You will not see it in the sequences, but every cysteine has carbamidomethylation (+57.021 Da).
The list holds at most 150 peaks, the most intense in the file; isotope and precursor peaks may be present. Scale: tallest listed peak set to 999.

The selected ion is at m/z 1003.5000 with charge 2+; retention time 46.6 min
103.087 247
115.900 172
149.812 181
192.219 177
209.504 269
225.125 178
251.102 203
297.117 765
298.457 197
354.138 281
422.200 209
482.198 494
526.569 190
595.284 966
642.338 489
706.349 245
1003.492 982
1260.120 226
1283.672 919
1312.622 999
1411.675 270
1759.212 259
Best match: [-17.0265]-QGQGQLVTCSGAFKEGSLR
Conf.: highly likely, 90%
Other possibilities: nothing close
Chemical formula: C84H136N26O29S
Monoisotopic mass: 2004.9687 Da
Share of listed intensity explained: 42%
From protein: DNA damage-binding protein 1 (DDB1, Q16531)
Location: 370-388
Neutral mass: 2004.985 Da
Residues whose order the peaks leave open: Q1-Q3, T8-R19
Annotated peaks: b3+ = 297.117; b4+ = 354.138; b5+ = 482.198; b6+ = 595.284; y13++ = 706.349; y12+ = 1312.622

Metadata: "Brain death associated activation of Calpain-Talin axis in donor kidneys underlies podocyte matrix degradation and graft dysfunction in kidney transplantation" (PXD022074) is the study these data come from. The specimen is from Homo sapiens. Biopsies homogenised in RIPA with inhibitors; pools of five per outcome separated by SDS-PAGE, lanes cut into horizontal slices, in-gel reduction, alkylation and trypsin digestion; nano-UHPLC-MS/MS on Q Exactive HF, label-free. The sample: run type: fraction series; material: kidney cortex biopsy, pooled; fraction: gel slice 07. Proteolysis: trypsin. Instrument of acquisition: Q Exactive HF.